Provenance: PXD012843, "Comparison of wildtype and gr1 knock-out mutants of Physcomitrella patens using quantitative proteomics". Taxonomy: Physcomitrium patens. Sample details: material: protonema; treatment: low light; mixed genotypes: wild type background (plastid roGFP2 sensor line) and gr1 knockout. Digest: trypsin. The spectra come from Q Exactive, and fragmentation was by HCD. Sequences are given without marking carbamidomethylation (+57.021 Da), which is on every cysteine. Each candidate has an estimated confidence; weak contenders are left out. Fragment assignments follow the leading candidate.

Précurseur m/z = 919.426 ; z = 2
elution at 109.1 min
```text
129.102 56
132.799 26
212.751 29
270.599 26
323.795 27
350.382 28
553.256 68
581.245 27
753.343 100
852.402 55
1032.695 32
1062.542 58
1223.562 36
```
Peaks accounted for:
mz,ion
553.256,y5
753.343,y7 +AE
852.402,y8 +V
1062.542,y10 +PI
Peptide call: GSGTANQCPIVAEGSDKF, tentative